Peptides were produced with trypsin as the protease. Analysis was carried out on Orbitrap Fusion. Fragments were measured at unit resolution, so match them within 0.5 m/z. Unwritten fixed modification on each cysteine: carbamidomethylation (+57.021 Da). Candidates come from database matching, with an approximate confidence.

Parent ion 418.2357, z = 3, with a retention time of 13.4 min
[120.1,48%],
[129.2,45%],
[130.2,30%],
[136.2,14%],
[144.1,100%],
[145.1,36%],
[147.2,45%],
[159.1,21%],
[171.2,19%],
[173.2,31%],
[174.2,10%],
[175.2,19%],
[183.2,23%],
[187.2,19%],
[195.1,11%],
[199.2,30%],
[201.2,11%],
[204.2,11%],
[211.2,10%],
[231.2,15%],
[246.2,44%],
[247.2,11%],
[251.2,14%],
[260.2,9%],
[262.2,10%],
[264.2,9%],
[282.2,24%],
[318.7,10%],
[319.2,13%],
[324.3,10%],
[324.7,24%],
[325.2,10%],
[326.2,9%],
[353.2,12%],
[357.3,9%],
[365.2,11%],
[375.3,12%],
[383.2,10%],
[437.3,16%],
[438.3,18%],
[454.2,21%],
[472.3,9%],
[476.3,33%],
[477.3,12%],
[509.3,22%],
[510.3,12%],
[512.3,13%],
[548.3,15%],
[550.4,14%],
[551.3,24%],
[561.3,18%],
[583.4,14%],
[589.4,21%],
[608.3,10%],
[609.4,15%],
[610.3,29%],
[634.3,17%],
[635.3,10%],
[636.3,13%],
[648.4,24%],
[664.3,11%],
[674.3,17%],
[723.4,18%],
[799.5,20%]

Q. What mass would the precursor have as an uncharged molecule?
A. The m/z less the proton mass (1.00728), all multiplied by 3, is 1251.685 Da.

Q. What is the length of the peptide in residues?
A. Peptide length = 12 residues.

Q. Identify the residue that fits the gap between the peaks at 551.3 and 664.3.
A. Gap: 113.0 | Match: leucine or isoleucine (L/I) | Residue mass: 113.1

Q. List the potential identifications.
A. TSGHAPLLTEVK (secure)

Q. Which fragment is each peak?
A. 147.2 -> y1, 129.2 -> y1-H2O, 246.2 -> y2, 476.3 -> y4, 551.3 -> b6, 589.4 -> y5, 454.2 -> b5, 799.5 -> y7, 477.3 -> y4 iso1, 375.3 -> y3, 365.2 -> b4-H2O, 664.3 -> b7, 383.2 -> b4